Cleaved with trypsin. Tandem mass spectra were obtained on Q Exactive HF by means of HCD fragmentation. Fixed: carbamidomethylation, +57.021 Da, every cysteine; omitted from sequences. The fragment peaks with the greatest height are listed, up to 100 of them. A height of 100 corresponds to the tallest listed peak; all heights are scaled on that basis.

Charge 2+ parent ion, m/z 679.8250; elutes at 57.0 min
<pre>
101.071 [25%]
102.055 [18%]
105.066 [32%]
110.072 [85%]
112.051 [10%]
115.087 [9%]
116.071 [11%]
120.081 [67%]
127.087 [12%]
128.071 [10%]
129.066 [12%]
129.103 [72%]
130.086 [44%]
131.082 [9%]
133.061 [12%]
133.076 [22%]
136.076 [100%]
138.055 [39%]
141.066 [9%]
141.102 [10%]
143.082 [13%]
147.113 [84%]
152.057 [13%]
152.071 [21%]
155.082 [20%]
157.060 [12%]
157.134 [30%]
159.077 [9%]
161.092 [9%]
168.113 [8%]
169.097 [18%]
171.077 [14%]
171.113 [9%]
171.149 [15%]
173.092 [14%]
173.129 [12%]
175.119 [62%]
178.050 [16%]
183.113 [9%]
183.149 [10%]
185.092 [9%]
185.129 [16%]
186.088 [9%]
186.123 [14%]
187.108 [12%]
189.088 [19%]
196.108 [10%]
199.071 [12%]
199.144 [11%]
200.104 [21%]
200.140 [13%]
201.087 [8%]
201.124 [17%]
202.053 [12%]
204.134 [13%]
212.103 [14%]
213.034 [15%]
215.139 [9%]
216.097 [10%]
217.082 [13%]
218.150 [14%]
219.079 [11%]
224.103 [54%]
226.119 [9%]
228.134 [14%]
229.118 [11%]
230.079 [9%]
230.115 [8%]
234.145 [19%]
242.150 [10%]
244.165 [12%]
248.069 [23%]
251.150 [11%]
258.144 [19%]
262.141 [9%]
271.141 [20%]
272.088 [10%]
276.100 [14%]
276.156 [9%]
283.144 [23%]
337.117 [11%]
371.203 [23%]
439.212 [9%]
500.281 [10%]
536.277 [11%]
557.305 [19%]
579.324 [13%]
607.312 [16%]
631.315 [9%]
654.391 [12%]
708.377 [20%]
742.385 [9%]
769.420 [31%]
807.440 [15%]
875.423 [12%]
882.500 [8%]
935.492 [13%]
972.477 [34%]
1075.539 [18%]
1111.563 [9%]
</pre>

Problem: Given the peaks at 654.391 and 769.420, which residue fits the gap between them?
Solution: Observed 115.029, residue mass 115.027, matched to asparagine (N) with deamidation.

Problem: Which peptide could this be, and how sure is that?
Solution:
1) SCDNLN[Deamidated]GLLHSK: confident

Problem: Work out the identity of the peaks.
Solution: H immonium at 110.072, y(1)+ at 147.113, y(1)-H2O+ at 129.103, y(1)-NH3+ at 130.086, y(7)+ at 769.420, y(3)+ at 371.203, b(2)+ at 248.069, y(2)+ at 234.145, y(6)+ at 654.391, y(10)+ at 1111.563, y(8)+ at 882.500

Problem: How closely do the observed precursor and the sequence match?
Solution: Calculated m/z 679.8221 implies an error of +4.3 ppm.

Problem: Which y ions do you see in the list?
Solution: y1, y2, y3, y6, y7, y8 and y10.

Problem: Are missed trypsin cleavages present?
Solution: There are none.